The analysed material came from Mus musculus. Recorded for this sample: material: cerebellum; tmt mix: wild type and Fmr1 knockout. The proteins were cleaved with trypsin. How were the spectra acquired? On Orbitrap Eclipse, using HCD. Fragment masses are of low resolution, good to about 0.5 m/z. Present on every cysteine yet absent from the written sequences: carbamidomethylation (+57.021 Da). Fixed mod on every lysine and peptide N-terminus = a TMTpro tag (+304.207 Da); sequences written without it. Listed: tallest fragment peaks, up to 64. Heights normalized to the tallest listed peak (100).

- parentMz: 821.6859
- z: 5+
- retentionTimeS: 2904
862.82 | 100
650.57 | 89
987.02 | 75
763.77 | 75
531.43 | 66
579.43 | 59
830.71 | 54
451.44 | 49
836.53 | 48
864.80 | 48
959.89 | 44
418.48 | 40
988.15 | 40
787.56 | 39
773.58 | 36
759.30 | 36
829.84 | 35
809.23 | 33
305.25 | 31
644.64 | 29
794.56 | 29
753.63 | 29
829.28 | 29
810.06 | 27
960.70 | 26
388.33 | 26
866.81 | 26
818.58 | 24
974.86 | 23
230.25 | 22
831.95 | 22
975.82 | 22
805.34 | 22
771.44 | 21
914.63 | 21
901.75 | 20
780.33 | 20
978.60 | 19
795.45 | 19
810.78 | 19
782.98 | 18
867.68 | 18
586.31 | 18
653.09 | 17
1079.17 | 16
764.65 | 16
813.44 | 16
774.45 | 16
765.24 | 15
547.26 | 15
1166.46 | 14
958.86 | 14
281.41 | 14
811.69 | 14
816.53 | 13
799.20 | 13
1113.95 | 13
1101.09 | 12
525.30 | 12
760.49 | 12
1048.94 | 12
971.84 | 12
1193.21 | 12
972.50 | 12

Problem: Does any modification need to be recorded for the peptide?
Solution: Yes. Modification list: oxidation on M6.

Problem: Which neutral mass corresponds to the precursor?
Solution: Using (m/z − 1.00728) × 5, the mass is 4103.393 Da.

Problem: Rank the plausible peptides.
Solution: LILEQM[Oxidation]QKDPQALSEHLKNPVIAQK
ID confidence: near certain, 99%
Other candidates: none found

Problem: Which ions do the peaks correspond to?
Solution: 451.44 -> y1, 579.43 -> y2, 650.57 -> y3, 763.77 -> y4, 862.82 -> y5, 959.89 -> y6, 753.63 -> y8++, 987.02 -> y12++, 418.48 -> b1, 531.43 -> b2, 644.64 -> b3, 773.58 -> b4, 901.75 -> b5, 1048.94 -> b6, 805.34 -> b8++, 829.84 -> b16+++, 1166.46 -> b15-H2O++, 818.58 -> precursor-H2O^5, 764.65 -> y4 isotope, 774.45 -> b4 isotope, 960.70 -> y6 isotope

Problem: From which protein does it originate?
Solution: Stress-induced-phosphoprotein 1 (Stip1, Q60864), residues 506 to 530.

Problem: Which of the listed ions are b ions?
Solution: b1, b2, b3, b4, b5, b6, b8 and b16.